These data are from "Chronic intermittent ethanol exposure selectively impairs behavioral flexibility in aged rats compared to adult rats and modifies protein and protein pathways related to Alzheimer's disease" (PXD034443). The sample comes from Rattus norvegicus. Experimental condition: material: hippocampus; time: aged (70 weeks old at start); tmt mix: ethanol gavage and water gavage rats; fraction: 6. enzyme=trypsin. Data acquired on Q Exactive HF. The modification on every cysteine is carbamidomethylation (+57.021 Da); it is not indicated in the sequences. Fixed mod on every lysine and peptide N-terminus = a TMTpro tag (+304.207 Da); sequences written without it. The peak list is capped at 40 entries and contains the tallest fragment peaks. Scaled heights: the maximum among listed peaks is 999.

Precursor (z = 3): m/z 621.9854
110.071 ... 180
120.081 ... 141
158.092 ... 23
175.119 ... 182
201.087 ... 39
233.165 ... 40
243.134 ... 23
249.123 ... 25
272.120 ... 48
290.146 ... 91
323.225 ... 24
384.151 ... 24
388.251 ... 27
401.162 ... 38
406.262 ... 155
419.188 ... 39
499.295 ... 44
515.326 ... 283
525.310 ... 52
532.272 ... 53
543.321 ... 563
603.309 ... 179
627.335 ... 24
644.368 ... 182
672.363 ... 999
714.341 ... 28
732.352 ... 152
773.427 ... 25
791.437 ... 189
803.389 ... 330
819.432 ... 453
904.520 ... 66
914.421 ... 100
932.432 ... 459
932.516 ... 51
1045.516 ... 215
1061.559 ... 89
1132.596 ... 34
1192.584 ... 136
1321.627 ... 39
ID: THEFIEAEAIEDR
Confidence: very high
Modifications: only the fixed ones; Elemental formula: C75[13C]7H127N19[15N]2O28; Bond coverage: 12 of 12; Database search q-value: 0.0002; Measured neutral mass: 1862.934 Da
Assignments: 110.071 immonium H | 120.081 immonium F | 158.092 y1-17 | 175.119 y1 | 201.087 EA internal | 243.134 IE internal | 290.146 y2 | 406.262 b1 | 419.188 y3 | 515.326 a2 | 525.310 b2-18 | 532.272 y4 | 543.321 b2 | 603.309 y5 | 644.368 a3 | 672.363 b3 | 714.341 y6-18 | 732.352 y6 | 791.437 a4 | 803.389 y7 | 819.432 b4 | 904.520 a5 | 914.421 y8-18 | 932.432 y8 | 932.516 b5 | 1045.516 y9 | 1061.559 b6 | 1132.596 b7 | 1192.584 y10 | 1321.627 y11